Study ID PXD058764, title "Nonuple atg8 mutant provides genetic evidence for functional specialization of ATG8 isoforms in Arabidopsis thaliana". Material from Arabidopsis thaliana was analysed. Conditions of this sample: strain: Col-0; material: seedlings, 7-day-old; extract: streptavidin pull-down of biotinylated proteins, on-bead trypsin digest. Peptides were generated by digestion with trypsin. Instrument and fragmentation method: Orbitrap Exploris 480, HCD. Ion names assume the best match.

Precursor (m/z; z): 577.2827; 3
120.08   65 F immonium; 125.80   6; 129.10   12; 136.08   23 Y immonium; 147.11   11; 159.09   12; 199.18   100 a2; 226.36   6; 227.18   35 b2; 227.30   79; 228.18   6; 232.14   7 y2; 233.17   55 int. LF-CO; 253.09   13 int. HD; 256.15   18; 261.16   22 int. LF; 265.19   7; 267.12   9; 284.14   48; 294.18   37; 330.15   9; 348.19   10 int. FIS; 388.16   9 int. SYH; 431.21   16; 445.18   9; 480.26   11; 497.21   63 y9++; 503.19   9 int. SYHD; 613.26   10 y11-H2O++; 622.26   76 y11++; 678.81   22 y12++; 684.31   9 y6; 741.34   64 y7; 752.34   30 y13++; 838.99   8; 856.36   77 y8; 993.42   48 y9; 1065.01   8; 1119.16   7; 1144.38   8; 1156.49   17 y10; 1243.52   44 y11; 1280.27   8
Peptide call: LLFISYHDGSSFMGR, confident, 99%
Molecular formula: C79H116N20O22S | Monoisotopic mass: 1728.8294 Da | Precursor error: -1.8 ppm | Intensity explained: 71% | Cleavages seen: 9 of 14